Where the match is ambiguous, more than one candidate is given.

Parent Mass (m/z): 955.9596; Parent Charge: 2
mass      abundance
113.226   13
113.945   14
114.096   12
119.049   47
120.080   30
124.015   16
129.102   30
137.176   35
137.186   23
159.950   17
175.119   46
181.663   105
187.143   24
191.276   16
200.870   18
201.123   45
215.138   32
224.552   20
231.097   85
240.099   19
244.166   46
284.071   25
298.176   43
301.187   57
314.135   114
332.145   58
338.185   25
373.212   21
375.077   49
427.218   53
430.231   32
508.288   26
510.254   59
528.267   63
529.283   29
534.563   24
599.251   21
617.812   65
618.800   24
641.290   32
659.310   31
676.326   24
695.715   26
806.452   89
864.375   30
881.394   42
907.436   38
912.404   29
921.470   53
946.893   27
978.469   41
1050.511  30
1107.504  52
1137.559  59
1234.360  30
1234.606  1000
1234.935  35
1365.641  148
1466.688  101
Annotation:
* 175.119 = y1
* 187.143 = internal TL-CO
* 215.138 = internal TL
* 231.097 = b2
* 314.135 = b3-H2O
* 332.145 = b3
* 338.185 = y2
* 427.218 = b4-H2O
* 508.288 = y4
* 528.267 = b5-H2O
* 617.812 = y11++
* 659.310 = b6-H2O
* 806.452 = y7
* 921.470 = y8
* 1050.511 = y9
* 1137.559 = y10
* 1234.606 = y11
* 1365.641 = y12
* 1466.688 = y13
Proposed sequence: TETLTMPSEDAQVAVYR
Probability correct: 0.99
PTMs: none
Molecular formula: C81H131N21O30S
Calculated monoisotopic mass: 1909.9091 Da
Matched intensity: 62%
Cleavages seen: 12 of 16
Protein's organism: Mycobacterium tuberculosis
Precursor neutral mass: 1909.905 Da

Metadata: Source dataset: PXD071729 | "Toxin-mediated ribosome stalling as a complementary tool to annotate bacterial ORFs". The sample originates from Mycobacterium tuberculosis H37Rv. Protein cleavage by trypsin. Instrument of acquisition: Orbitrap Eclipse.